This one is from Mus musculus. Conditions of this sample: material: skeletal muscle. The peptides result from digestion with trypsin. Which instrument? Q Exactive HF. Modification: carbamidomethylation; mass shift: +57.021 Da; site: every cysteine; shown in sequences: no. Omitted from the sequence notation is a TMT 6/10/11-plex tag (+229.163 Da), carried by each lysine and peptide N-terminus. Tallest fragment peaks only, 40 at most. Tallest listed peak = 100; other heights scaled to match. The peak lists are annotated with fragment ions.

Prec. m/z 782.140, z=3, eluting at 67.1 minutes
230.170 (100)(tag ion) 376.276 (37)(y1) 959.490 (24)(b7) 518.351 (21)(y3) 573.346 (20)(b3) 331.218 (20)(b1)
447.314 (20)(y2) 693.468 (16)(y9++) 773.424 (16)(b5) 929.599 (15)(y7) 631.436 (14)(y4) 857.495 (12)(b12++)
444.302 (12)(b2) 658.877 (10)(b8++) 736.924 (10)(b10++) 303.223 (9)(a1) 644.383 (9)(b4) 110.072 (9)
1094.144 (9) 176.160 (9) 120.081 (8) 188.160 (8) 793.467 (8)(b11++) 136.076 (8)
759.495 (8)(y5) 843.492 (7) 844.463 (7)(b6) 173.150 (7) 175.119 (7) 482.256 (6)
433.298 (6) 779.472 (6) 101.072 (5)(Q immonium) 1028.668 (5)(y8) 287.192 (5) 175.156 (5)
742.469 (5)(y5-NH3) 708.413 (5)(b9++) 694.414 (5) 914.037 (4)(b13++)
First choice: TLEAEADKVGLQLAAK, 0.99
Mods: only the fixed ones; Chemical formula: C96[13C]12H185N22[15N]3O31; Calculated monoisotopic mass: 2343.3982 Da; Bond coverage: 15 of 15; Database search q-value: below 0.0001; Protein match: Metalloendopeptidase OMA1, mitochondrial (Oma1, Q9D8H7); Residues: 386-401; Taxon: Mus musculus; Order taken from the database: none